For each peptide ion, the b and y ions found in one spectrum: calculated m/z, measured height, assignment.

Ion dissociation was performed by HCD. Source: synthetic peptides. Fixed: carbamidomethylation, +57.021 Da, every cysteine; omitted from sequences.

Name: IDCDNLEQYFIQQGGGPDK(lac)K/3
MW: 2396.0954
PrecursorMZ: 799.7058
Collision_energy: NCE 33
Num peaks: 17
147.113 15 y1
229.118 7 b2
280.158 3 y4 2+
308.669 3 y5 2+
347.229 61 y2
365.690 2 y7 2+
389.149 3 b3
462.256 4 y3
559.309 28 y4
616.330 23 y5
673.352 29 y6
730.373 100 y7
858.432 23 y8
986.490 27 y9
1099.574 24 y10
1246.643 10 y11
1409.706 4 y12

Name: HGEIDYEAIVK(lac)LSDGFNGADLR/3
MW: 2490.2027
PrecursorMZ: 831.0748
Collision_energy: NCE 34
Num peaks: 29
175.119 40 y1
195.088 3 b2
288.203 80 y2
324.130 5 b3
403.230 11 y3
422.677 7 b7 2+
437.214 8 b4
458.196 16 b8 2+
474.267 5 y4
514.738 7 b9 2+
531.289 12 y5
552.241 21 b5
564.272 5 b10 2+
582.786 3 y11 2+
645.331 27 y6
715.305 18 b6
792.400 16 y7
844.347 39 b7
849.421 73 y8
850.412 34 b15 2+
915.384 97 b8
964.448 43 y9
1028.468 76 b9
1051.480 100 y10
1127.537 77 b10
1164.564 60 y11
1327.653 19 b11
1364.680 24 y12
1463.749 10 y13

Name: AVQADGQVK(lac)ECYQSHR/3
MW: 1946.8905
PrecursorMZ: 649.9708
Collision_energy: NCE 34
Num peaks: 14
171.113 67 b2
175.119 100 y1
299.171 41 b3
312.178 36 y2
370.208 7 b4
399.210 73 y3
527.268 47 y4
629.790 3 b11 2+
690.332 46 y5
732.338 7 y11 2+
818.867 22 b14 2+
938.934 8 y15 2+
1463.670 7 y11
1636.727 9 b14

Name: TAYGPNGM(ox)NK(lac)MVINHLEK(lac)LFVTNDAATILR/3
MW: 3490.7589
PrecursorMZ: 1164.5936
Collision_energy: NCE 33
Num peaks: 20
173.092 27 b2
175.119 57 y1
288.203 24 y2
336.155 9 b3
393.177 8 b4
502.335 14 y4
573.372 13 y5
604.273 7 b6
644.409 72 y6
759.436 13 y7
873.479 30 y8
974.527 100 y9
979.959 9 b17 2+
1073.595 58 y10
1220.663 87 y11
1333.747 44 y12
1501.776 12 y25 2+
1533.864 24 y13
1662.906 26 y14
1829.867 8 b16

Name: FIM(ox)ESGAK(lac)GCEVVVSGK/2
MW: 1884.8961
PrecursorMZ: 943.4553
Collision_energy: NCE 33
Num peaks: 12
147.113 19 y1
204.134 21 y2
261.160 25 b2
291.166 100 y3
390.235 68 y4
408.195 41 b3
489.303 53 y5
588.372 17 y6
717.414 8 y7
934.466 11 y9
952.444 13 b8
1262.641 17 y12

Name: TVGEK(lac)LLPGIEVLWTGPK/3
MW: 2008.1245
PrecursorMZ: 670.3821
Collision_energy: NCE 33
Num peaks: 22
147.113 11 y1
201.123 30 b2
244.166 22 y2
258.145 5 b3
301.187 46 y3
351.203 13 y6 2+
387.187 38 b4
402.235 57 y4
587.304 16 b5
588.314 87 y5
598.837 27 y11 2+
700.388 32 b6
701.398 89 y6
800.466 68 y7
813.472 28 b7
929.509 100 y8
967.546 18 b9
1042.593 14 y9
1099.615 43 y10
1196.667 75 y11
1209.672 8 b11
1309.751 4 y12

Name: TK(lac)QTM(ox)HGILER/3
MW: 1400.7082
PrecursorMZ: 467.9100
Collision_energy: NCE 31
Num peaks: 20
175.119 100 y1
209.126 2 y3 2+
294.179 2 y5 2+
302.171 18 b2
304.162 11 y2
362.709 5 y6 2+
417.246 15 y3
430.230 7 b3
436.226 11 y7 2+
486.750 11 y8 2+
493.242 8 b8 2+
530.330 12 y4
549.784 1 b9 2+
550.779 7 y9 2+
587.351 25 y5
614.306 1 b10 2+
650.838 15 y10 2+
724.410 13 y6
871.445 2 y7
872.393 3 b7

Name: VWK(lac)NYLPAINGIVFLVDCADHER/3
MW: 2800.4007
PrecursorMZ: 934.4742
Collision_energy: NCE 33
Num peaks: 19
175.119 23 y1
286.155 39 b2
304.162 10 y2
314.146 2 y5 2+
441.220 100 y3
486.271 48 b3
522.779 3 b8 2+
556.247 11 y4
557.751 3 y9 2+
579.321 3 b9 2+
600.314 15 b4
627.284 13 y5
664.854 9 b11 2+
763.377 25 b5
876.461 23 b6
1044.551 7 b8
1157.635 3 b9
1328.700 8 b11
1530.737 16 y13

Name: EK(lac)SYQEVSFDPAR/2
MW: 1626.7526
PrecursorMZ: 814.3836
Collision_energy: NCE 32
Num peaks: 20
175.119 39 y1
330.166 49 b2
343.209 100 y3
417.198 24 b3
419.185 1 b6 2+
458.236 15 y4
524.757 1 y9 2+
580.261 5 b4
605.304 10 y5
606.288 3 y10 2+
692.336 53 y6
708.320 1 b5
749.862 3 y12 2+
791.405 50 y7
837.362 1 b6
920.447 20 y8
1048.506 7 y9
1170.531 3 b9
1211.569 26 y10
1298.601 32 y11

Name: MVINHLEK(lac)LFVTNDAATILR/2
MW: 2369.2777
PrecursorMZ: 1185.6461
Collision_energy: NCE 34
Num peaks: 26
175.119 51 y1
231.116 45 b2
288.203 19 y2
344.200 17 b3
401.287 8 y3
458.243 7 b4
502.335 9 y4
573.372 9 y5
595.302 64 b5
644.409 99 y6
708.386 37 b6
759.436 13 y7
837.429 33 b7
873.479 16 y8
974.527 64 y9
1014.050 8 y17 2+
1037.545 37 b8
1073.595 60 y10
1150.629 20 b9
1220.663 100 y11
1297.697 12 b10
1333.747 79 y12
1396.766 8 b11
1533.864 50 y13
1662.906 70 y14
1775.990 37 y15

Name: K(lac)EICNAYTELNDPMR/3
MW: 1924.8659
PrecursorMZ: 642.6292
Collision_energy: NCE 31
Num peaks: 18
175.119 74 y1
306.159 4 y2
330.166 20 b2
403.212 100 y3
443.250 29 b3
488.232 5 y8 2+
518.239 14 y4
526.740 4 b8 2+
605.282 3 y10 2+
632.282 40 y5
745.366 42 y6
788.361 1 b6
798.861 2 y13 2+
810.864 2 b13 2+
874.409 26 y7
975.456 51 y8
1138.520 9 y9
1408.641 1 b11

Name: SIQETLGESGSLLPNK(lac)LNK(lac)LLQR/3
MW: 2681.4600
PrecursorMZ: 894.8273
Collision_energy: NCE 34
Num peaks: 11
175.119 61 y1
201.123 22 b2
303.178 17 y2
416.262 17 y3
529.346 14 y4
684.404 16 y10 2+
729.462 10 y5
843.505 42 y6
956.589 20 y7
1156.705 13 y8
1367.801 100 y10